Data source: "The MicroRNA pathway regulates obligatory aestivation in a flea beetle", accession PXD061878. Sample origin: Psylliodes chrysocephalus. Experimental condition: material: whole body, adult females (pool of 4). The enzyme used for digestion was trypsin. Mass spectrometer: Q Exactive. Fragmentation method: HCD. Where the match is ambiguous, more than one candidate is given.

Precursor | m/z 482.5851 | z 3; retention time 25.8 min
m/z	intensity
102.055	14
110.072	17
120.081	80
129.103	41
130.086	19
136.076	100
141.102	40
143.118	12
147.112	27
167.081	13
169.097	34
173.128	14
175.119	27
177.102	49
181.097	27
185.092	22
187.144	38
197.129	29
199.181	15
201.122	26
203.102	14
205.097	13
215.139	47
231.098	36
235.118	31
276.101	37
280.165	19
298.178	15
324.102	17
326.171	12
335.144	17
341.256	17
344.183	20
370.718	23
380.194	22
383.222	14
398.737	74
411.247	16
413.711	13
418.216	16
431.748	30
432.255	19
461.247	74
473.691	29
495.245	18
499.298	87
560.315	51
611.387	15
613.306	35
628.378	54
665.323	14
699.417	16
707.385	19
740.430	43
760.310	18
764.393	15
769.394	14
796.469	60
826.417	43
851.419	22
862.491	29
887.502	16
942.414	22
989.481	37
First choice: ITEIYGGVSDVHR (0.99)
Mods: none
Molecular formula: C63H100N18O21
Error: +1.7 ppm
Bonds covered: 8 of 12
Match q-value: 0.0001
From protein: Short-chain specific acyl-CoA dehydrogenase, mitochondrial (PSYICH_LOCUS5072, A0A9P0CPT1)
Taxon: Psylliodes chrysocephalus
What each peak is:
| m/z | ion |
|---|---|
| 102.06 | immonium E |
| 110.07 | immonium H |
| 136.08 | immonium Y |
| 175.12 | y1 |
| 187.14 | a2 |
| 197.13 | b2-H2O |
| 215.14 | b2 |
| 326.17 | b3-H2O |
| 344.18 | b3 |
| 411.25 | y3 |
| 413.71 | y8(2+) |
| 495.25 | y9(2+) |
| 613.31 | y5 |
| 769.39 | y7 |
| 826.42 | y8 |
| 989.48 | y9 |